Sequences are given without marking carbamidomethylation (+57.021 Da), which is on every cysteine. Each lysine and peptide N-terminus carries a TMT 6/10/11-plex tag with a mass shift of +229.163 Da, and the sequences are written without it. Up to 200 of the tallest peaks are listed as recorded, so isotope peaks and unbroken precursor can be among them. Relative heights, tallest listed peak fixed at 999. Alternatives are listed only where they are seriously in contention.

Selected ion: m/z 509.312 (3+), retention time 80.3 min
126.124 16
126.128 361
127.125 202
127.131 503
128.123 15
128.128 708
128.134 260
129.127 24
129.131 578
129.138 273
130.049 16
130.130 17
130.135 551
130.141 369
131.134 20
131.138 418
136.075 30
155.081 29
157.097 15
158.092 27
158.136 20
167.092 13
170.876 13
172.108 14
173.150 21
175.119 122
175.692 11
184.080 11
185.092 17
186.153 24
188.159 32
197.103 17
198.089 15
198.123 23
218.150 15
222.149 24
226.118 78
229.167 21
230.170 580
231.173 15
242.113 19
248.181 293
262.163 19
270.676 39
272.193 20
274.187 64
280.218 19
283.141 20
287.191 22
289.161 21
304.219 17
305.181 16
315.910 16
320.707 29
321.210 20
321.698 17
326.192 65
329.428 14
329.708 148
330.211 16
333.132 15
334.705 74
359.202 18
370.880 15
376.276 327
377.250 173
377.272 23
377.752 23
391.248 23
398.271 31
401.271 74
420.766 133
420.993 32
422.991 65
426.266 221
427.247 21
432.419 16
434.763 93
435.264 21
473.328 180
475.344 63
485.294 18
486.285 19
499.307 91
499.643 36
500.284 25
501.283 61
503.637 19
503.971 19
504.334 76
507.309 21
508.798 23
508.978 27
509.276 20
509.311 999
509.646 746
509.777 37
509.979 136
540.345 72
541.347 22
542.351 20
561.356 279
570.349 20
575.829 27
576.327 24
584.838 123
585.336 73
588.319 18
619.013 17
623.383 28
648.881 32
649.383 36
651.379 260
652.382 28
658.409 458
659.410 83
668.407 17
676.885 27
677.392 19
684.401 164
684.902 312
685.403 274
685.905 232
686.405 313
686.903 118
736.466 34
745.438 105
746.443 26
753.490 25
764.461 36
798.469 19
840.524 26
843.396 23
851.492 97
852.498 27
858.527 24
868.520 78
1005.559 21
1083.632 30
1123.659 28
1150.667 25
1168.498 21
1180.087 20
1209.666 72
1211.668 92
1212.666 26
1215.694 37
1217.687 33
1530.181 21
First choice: GRPQLSPGQK, high, 99%
Mods: only the fixed ones | Formula: C61[13C]8H118N18[15N]2O18 | Calculated mass: 1524.9142 Da | Share of listed intensity explained: 70% | Bonds covered: 9 of 9 | Protein: Neutrophil cytosol factor 2 (NCF2, P19878) | Protein positions: 327-336 | Neutral mass: 1524.914 Da | Specificity: one end was not made by the enzyme | Order not fixed by the main ion series: none
Annotation:
126.124	tag reporter
126.128	tag reporter
127.125	tag reporter
127.131	tag reporter
128.123	tag reporter
128.128	tag reporter
128.134	tag reporter
129.127	tag reporter
129.131	tag reporter
129.138	tag reporter
130.130	tag reporter
130.135	tag reporter
130.141	tag reporter
131.134	tag reporter
131.138	tag reporter
155.081	int. PG
157.097	int. SP-CO
185.092	int. SP
198.123	int. PQ-CO
222.149	b2^2+
226.118	int. PQ
230.170	whole tag
231.173	whole tag isotope
242.113	int. SPG
262.163	b3-NH3^2+
270.676	b3^2+
283.141	int. PGQ
287.191	b1
326.192	b4-NH3^2+
329.708	y4^2+
330.211	y4^2+ isotope
334.705	b4^2+
376.276	y1
391.248	b5^2+
420.766	y6-H2O^2+
426.266	b2-NH3
434.763	b6^2+
435.264	b6^2+ isotope
503.637	p-NH3^3+
503.971	p-NH3^3+ isotope
504.334	y2
509.311	p^3+
509.646	p^3+ isotope
509.979	p^3+ 2nd isotope
540.345	b3
541.347	b3 isotope
561.356	y3
575.829	b9^2+
576.327	b9^2+ isotope
651.379	b4-NH3
652.382	b4-NH3 isotope
658.409	y4
659.410	y4 isotope
668.407	b4
745.438	y5
746.443	y5 isotope
764.461	b5-NH3
840.524	y6-H2O
851.492	b6-NH3
852.498	b6-NH3 isotope
858.527	y6
868.520	b6
1005.559	b8-NH3
1083.632	y8
1150.667	b9

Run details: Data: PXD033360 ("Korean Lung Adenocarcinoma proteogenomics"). The sample derives from Homo sapiens. Proteins were proteolysed with trypsin. Acquisition: HCD on Q Exactive.